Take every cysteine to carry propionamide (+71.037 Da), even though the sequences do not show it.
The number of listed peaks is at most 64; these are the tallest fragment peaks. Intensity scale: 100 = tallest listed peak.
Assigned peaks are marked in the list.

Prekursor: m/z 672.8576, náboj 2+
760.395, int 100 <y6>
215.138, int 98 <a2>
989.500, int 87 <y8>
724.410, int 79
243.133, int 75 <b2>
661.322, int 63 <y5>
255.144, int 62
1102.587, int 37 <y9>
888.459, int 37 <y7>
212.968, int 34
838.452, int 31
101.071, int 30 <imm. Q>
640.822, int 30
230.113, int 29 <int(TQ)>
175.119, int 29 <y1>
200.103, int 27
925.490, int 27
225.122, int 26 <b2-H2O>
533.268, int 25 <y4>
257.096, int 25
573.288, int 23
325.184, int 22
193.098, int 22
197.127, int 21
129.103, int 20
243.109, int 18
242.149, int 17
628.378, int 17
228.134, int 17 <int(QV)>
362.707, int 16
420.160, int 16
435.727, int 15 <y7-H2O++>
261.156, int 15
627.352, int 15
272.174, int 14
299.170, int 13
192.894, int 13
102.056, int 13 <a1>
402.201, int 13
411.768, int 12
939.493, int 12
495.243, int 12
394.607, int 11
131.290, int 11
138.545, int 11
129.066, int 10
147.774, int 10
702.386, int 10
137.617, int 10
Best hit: EIITQVQETQR
Match probability: 99%
Elemental formula: C56H97N17O21
Calculated monoisotopic mass: 1343.7045 Da
Precursor error: -2.9 ppm
Share of listed intensity explained: 49%
Bond coverage: 7 of 10
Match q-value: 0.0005
Precursor neutral mass: 1343.701 Da
Order taken from the database: E1-I2, E8-Q10

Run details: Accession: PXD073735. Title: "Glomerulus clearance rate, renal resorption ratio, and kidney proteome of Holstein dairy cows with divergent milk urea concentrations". Origin (species): Bos taurus. Sample conditions: strain: German Holstein; material: kidney cortex and medulla; medium: total mixed ration, 15% crude protein. The sample was digested using trypsin. Instrument: Q Exactive HF.